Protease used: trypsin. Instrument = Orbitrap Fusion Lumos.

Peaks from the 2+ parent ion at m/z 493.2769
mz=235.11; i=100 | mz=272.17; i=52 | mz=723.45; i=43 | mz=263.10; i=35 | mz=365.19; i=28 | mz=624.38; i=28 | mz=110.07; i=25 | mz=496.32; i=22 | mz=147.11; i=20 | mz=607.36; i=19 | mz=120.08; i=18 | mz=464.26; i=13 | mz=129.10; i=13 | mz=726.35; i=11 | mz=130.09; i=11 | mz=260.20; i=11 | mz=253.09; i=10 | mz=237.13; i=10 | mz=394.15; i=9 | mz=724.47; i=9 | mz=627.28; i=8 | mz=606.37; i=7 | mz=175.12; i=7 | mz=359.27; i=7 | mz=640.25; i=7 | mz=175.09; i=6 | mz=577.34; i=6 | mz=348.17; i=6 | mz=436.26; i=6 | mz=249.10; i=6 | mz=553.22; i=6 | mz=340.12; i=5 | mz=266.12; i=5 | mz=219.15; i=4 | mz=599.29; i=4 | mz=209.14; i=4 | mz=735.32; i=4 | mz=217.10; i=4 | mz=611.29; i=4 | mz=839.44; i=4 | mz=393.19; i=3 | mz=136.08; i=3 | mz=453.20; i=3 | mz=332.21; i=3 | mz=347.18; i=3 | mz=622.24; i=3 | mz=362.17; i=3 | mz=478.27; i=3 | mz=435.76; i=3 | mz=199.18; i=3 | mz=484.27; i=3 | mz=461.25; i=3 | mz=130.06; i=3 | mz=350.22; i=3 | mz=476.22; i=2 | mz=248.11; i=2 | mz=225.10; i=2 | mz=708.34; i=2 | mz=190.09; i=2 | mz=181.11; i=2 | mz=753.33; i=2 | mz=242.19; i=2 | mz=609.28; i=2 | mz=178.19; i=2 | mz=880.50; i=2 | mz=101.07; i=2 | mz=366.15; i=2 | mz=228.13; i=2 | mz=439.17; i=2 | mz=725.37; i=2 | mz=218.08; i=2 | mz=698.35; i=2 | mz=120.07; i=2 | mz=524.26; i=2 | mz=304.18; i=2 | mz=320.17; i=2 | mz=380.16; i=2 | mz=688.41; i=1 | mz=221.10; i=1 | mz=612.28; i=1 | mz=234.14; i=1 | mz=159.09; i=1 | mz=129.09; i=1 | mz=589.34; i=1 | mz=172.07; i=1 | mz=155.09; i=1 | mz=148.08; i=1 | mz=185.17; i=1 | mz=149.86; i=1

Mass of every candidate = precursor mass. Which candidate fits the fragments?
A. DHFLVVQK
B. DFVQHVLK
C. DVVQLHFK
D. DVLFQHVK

The answer is B.

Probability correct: 99%
Interpreted peaks:
147.11 → y1 +K
260.20 → y2 +L
359.27 → y3 +V
496.32 → y4 +H
624.38 → y5 +Q
723.45 → y6 +V
435.76 → y7 2+ +F
263.10 → b2 +DF
362.17 → b3 +V
627.28 → b5 +QH
726.35 → b6 +V
839.44 → b7 +L
129.10 → y1-H2O
130.09 → y1-NH3
242.19 → y2-H2O
607.36 → y5-NH3
304.18 → y5-NH3 2+
609.28 → b5-H2O
708.34 → b6-H2O
235.11 → a2
599.29 → a5
484.27 → prec-H2O 2+
209.14 → int. HV-CO
228.13 → int. VQ
237.13 → int. HV
266.12 → int. QH
350.22 → int. HVL
365.19 → int. VQH
464.26 → int. VQHV
478.27 → int. QHVL
101.07 → Q immonium
110.07 → H immonium
120.08 → F immonium